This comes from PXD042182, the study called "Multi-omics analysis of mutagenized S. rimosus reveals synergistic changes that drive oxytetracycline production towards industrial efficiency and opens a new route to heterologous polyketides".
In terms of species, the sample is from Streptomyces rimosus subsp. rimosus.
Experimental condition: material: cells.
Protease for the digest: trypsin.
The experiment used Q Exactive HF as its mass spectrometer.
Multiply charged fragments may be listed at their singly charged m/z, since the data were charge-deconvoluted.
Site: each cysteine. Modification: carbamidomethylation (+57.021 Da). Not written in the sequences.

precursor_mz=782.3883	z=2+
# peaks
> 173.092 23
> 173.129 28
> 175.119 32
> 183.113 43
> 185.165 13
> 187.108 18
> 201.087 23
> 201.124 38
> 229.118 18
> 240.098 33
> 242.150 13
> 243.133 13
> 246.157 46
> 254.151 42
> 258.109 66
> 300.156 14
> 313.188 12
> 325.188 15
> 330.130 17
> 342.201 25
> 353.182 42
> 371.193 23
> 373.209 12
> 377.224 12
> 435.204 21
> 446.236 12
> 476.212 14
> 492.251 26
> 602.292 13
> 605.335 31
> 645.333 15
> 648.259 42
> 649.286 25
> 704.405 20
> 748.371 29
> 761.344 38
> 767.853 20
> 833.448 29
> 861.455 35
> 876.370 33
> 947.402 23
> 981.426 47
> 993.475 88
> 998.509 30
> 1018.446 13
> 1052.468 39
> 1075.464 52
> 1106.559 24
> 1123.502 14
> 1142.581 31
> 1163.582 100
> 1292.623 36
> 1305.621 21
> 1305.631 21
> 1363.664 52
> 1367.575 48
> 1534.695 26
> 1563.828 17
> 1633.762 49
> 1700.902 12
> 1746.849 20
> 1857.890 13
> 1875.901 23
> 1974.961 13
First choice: VTAEGLCEVLDMVK (secure, 99%)
Formula: C66H114N16O23S2 | Precursor mass error: -4.1 ppm | Share of listed intensity explained: 40% | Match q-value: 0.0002 | Protein match: asparagine synthase (glutamine-hydrolyzing) (asnO2, A0ABY3YU25) | Residues: 178-191 | Precursor neutral mass: 1562.762 Da
Fragment assignments:
  377.224 y3
  492.251 y4
  605.335 y5
  704.405 y6
  833.448 y7
  993.475 y8
  1106.559 y9
  1163.582 y10
  1292.623 y11
  1363.664 y12
  201.124 b2
  183.113 b2-H2O
  254.151 b3-H2O
  173.129 a2
  240.098 internal AEG-H2O
  258.109 internal AEG
  300.156 internal EGL
  342.201 internal EVL
  371.193 internal AEGL